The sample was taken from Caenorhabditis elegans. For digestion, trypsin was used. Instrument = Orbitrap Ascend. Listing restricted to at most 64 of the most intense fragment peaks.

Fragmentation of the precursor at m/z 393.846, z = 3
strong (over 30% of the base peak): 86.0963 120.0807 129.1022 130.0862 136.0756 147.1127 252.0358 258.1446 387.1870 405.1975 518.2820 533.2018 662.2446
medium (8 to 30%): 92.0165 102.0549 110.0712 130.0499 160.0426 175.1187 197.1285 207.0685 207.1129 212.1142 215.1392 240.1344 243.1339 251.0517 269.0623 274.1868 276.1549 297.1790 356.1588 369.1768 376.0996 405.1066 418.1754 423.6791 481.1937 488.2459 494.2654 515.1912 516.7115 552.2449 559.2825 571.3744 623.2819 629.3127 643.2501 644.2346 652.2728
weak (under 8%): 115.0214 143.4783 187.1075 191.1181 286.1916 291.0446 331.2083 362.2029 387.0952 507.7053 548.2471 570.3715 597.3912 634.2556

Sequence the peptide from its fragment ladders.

Precursor m/z = 393.846, charge = 3+, neutral mass = 1178.516 Da.

We read the y series from the C-terminus, starting from water plus a proton (19.018):
y1 147.1127: +128.0949 = K
y2 276.1549: +129.0422 = E
y3 405.1975: +129.0426 = E
y4 518.2820: +113.0845 = L/I
From the final y ion to the full peptide (MH+): 661.24 = a gap (residues unknown)

b series from the N-terminal end, starting value H+ (1.007):
b2 258.1446: +257.1373 = a gap, perhaps E + K, or R + T
b3 418.1754: +160.0308 = C(+57.02)
b4 533.2018: +115.0264 = D
b5 662.2446: +129.0428 = E

Reading, N- to C-terminus: [gap 257.1373]C(+57.02)DELEEK (unresolved stretches are given as masses). L = Leu or Ile.

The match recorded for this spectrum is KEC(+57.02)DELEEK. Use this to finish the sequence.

The gap of 257.1373 is KE, calculated 257.138.
Its calculated mass is 1178.513 Da, and the precursor gives 1178.516.

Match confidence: very strong
Fragment assignments:
- y3-18, 387.1870
- y1-18, 129.1022
- b4, 533.2018
- y4, 518.2820
- b5, 662.2446
- b2, 258.1446
- y1, 147.1127
- imm(L/I), 86.0963
- y3, 405.1975
- y1-17, 130.0862
- y2, 276.1549
- imm(E), 102.0549
- b2-18, 240.1344
- b3, 418.1754
- b5-18, 644.2346
- b4-18, 515.1912
- int(EL-28), 215.1392
- y5-18, 629.3127
- int(EL), 243.1339
- int(EC(+57.02)D), 405.1066
- int(EC(+57.02)D-18), 387.0952